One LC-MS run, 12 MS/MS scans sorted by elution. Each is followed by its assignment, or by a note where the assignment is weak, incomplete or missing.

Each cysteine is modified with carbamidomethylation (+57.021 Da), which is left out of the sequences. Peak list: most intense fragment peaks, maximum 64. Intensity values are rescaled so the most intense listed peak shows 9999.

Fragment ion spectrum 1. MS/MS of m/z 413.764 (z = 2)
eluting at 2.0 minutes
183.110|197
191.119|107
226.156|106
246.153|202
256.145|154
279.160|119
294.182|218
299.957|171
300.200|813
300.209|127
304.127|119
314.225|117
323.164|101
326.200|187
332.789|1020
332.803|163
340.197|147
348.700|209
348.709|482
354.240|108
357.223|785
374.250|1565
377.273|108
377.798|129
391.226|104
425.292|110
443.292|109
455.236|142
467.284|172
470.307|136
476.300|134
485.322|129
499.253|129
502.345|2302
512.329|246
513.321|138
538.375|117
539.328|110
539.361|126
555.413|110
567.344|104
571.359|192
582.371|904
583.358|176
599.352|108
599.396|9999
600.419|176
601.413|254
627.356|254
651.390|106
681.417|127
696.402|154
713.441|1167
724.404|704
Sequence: LNPKKAR, fairly high, 90%
Peaks accounted for: y2 at 246.153 | y3 at 374.250 | y4 at 502.345 | y5 at 599.396 | y5 2+ at 300.200 | y6 at 713.441 | y6 2+ at 357.223 | y4-NH3 at 485.322 | y5-NH3 at 582.371 | y6-NH3 at 696.402 | y6-NH3 2+ at 348.709 | PK internal at 226.156 | NPK internal at 340.197

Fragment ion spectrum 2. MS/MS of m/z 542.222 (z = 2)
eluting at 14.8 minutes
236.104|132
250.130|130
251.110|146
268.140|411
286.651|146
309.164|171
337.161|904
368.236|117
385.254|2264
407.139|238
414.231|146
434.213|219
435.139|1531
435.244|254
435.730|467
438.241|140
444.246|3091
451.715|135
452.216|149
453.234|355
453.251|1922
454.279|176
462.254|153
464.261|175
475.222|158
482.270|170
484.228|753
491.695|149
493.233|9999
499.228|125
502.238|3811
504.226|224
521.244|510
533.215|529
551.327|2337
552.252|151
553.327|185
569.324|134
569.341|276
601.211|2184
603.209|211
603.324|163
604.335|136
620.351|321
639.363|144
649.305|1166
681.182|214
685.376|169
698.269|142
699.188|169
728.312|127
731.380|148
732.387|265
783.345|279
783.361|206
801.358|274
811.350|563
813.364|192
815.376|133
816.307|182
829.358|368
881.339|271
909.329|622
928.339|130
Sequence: unidentified

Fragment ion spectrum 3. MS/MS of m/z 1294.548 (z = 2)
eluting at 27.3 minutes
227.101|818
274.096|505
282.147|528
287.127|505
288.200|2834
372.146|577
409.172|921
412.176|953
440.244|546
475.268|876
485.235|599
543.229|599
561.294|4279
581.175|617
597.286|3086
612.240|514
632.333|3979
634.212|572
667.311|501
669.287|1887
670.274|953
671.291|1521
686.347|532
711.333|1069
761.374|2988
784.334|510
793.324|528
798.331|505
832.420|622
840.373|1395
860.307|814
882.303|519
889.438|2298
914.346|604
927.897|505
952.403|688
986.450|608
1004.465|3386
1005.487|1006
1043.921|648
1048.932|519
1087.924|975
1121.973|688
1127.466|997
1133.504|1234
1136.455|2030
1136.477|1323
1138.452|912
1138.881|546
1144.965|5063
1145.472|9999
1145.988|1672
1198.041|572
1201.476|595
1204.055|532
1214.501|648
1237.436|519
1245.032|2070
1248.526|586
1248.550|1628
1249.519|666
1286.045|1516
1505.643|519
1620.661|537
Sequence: T[+79.9663]EVLFQNPESLTCNGFT[+79.9663]MALR, very low, 15% or TEVLFQNPES[+79.9663]LTCNGFT[+79.9663]MALR, very low, 5% or TEVLFQNPESLT[+79.9663]CNGFT[+79.9663]MALR, very low, 5% or something unlisted, medium, 75%
These differ only in where the modification sits.
Peaks accounted for (first sequence): y2 at 288.200 | y5 at 671.291 | y20 2+ at 1204.055 | b5 at 670.274 | b6 at 798.331 | b9 at 1138.452 | precursor-NH3 2+ at 1286.045

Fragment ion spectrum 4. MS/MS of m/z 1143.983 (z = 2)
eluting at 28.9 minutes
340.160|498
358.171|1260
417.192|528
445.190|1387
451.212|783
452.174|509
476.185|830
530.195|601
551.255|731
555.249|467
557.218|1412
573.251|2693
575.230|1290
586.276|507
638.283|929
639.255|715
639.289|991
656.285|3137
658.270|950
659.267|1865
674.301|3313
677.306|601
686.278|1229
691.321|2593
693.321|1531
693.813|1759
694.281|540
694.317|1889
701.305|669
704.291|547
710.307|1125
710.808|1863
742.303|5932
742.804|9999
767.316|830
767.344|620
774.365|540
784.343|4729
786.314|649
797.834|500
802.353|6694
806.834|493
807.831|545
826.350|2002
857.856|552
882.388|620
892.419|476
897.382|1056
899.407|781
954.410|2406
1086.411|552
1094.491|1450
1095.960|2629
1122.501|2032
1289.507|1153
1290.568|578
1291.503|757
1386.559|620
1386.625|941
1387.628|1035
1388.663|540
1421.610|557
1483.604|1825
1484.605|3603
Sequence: not identified

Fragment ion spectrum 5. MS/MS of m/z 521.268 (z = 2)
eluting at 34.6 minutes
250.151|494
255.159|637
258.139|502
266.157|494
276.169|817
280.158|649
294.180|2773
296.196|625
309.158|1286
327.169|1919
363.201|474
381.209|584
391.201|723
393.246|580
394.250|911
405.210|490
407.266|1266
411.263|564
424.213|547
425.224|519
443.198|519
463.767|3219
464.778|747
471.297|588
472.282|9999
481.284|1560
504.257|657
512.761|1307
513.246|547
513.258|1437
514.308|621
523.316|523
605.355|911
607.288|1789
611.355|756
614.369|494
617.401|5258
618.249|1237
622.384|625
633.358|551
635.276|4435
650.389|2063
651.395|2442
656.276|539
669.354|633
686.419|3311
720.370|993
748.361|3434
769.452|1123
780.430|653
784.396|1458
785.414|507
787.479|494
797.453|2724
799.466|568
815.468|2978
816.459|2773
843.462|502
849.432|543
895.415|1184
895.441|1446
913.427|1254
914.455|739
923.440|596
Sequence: KES[+79.9663]PLLFK, fairly high, 95%
Peaks accounted for: y2 at 294.180 | y3 at 407.266 | y5 at 617.401 | y6 at 784.396 | y7 at 913.427 | b5 at 635.276 | b6 at 748.361 | b7 at 895.441 | y2-H2O at 276.169 | y6-H3PO4 at 686.419 | y7-H3PO4 at 815.468 | b3-H3PO4 at 327.169 | b4-H3PO4 at 424.213 | b5-NH3 at 618.249 | b6-H3PO4 at 650.389 | b7-H3PO4 at 797.453 | a5 at 607.288 | a6 at 720.370 | precursor-H3PO4 2+ at 472.282 | precursor-NH3 2+ at 512.761 | PLLF internal at 471.297 | precursor-NH3 2+ iso1 at 513.258

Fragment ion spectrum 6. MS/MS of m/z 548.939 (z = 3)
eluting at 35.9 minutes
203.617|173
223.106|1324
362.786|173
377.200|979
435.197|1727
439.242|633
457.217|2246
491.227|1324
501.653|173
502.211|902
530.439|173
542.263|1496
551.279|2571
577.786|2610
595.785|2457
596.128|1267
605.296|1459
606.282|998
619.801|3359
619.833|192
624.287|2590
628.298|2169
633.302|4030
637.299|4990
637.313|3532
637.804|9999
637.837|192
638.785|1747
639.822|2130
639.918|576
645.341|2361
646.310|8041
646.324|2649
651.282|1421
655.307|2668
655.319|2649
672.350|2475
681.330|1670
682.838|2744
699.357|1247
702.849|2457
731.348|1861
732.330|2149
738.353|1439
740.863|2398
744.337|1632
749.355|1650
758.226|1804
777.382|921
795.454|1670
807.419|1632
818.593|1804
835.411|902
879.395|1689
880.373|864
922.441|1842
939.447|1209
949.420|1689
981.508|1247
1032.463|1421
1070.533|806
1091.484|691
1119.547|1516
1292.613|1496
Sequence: no peptide assigned

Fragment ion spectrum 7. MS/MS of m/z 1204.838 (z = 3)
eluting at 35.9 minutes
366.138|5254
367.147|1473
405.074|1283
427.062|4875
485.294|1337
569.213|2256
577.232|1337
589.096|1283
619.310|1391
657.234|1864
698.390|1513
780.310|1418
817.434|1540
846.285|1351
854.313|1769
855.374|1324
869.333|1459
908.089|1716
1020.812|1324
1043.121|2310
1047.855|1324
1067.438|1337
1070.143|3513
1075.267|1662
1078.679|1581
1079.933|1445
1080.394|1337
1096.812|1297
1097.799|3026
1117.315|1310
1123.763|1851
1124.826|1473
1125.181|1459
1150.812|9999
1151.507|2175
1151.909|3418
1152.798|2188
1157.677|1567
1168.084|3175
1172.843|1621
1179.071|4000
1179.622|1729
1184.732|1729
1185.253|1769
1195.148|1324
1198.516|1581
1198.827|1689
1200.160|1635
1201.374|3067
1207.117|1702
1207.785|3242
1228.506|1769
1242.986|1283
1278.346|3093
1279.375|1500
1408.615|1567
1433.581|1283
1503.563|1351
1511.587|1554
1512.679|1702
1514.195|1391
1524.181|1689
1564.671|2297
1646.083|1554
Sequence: none found

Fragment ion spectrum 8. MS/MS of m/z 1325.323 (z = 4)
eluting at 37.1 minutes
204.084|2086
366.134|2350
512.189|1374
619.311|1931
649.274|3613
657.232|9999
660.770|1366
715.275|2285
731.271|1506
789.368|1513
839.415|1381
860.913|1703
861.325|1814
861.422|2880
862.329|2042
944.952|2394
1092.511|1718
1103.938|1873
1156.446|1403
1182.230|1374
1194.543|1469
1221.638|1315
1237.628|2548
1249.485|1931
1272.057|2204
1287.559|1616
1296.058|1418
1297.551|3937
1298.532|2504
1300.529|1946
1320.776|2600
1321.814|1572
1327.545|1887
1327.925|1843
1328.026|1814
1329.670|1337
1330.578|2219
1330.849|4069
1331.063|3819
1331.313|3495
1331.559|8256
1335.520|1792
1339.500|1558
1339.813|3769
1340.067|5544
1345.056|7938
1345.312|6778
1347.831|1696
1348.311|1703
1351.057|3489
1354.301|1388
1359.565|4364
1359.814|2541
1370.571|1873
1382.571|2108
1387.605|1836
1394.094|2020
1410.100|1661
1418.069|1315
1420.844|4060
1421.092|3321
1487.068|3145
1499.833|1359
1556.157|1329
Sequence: no reliable match

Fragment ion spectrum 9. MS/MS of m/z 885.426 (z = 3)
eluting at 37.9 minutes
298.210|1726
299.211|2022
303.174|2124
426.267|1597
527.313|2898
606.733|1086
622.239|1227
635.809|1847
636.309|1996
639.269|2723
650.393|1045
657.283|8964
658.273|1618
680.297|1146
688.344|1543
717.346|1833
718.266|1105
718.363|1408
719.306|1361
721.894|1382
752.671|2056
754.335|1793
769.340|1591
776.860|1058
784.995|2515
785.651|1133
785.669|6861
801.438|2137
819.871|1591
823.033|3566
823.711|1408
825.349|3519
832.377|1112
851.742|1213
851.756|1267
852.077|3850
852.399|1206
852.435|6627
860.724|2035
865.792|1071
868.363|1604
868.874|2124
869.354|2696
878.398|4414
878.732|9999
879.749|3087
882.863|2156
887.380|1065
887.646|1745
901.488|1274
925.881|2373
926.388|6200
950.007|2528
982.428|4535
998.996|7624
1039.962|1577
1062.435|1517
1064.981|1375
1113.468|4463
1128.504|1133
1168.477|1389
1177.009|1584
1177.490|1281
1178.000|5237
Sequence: unidentified

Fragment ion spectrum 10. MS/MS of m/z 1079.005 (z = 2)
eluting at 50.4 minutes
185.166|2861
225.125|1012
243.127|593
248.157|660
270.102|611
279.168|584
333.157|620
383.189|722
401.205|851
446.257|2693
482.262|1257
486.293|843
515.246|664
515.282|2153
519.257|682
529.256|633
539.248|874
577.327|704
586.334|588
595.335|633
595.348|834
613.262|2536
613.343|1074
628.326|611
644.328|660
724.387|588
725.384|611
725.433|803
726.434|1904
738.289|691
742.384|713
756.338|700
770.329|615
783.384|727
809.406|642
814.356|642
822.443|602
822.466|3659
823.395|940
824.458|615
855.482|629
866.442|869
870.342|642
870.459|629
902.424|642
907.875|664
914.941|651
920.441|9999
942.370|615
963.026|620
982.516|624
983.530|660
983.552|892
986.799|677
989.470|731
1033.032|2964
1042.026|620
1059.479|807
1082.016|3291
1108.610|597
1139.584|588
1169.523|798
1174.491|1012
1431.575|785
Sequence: unknown

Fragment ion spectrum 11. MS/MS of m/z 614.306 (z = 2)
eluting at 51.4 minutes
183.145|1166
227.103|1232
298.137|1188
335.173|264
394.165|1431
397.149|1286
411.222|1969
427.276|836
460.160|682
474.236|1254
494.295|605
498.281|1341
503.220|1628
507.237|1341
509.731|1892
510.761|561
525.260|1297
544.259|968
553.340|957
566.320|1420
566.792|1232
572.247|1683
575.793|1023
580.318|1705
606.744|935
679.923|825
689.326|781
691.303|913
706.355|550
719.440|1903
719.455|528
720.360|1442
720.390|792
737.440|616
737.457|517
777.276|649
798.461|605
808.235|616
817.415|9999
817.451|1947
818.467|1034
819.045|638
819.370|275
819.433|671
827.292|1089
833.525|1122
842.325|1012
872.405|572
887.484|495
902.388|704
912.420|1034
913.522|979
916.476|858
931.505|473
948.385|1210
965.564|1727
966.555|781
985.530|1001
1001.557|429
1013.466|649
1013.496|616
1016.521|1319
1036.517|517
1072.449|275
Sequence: no reliable match

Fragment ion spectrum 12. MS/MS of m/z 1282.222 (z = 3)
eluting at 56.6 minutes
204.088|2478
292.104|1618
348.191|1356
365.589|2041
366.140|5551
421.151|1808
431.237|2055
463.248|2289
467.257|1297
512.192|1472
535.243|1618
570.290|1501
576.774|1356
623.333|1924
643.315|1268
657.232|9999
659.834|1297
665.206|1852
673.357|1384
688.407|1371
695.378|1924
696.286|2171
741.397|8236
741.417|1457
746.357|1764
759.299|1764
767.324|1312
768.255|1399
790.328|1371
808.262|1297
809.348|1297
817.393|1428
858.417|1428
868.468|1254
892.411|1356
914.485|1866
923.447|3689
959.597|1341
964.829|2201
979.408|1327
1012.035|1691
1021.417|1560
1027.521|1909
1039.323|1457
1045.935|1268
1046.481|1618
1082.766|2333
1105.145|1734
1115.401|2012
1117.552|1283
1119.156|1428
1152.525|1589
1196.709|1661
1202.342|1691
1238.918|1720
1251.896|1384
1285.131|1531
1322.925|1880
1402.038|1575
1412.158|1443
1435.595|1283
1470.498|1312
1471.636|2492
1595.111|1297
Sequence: unknown

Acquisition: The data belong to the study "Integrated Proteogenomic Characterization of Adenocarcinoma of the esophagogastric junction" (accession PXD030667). The sample was obtained from Homo sapiens. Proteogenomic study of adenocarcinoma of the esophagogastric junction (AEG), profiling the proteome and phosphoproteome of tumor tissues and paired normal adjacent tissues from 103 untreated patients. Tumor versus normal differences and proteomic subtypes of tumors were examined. The enzyme used for digestion was trypsin. Instrument for these spectra: autoflex.